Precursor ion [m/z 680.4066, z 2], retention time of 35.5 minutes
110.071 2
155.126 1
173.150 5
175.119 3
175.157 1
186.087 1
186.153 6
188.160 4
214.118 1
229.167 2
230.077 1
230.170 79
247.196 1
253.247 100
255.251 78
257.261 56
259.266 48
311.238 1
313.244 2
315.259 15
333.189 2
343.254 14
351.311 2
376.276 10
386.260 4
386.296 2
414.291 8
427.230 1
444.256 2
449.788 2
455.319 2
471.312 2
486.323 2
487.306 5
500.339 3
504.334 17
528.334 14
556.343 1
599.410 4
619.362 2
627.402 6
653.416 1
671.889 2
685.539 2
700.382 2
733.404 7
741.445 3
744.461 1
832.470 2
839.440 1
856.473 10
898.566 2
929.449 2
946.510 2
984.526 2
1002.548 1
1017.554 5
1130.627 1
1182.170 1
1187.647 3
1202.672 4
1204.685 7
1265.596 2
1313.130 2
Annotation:
- cleaved tag, 230.17
- a1, 315.26
- b1, 343.25
- y1, 376.28
- a2, 386.30
- b2, 414.29
- y2-H2O, 486.32
- y2-NH3, 487.31
- a3, 500.34
- y2, 504.33
- b3, 528.33
- a4, 599.41
- y3, 619.36
- b4, 627.40
- p-NH3²⁺, 671.89
- y4, 733.40
- b5, 741.45
- y5, 832.47
- b6-NH3, 839.44
- b6, 856.47
- y6, 946.51
- b7, 984.53
- y7, 1017.55
Best hit: [TMT6plex]-IANVNDQK[TMT6plex] (0.99)
Molecular formula: C53[13C]8H104N14[15N]2O18 | Matched intensity: 37% | Stretches of unproven order: none

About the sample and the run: Sample source (organism): Lathyrus oleraceus subsp. oleraceus. The sample: material: seed protein isolate. Proteolysis was carried out with trypsin. Data acquired on Q Exactive.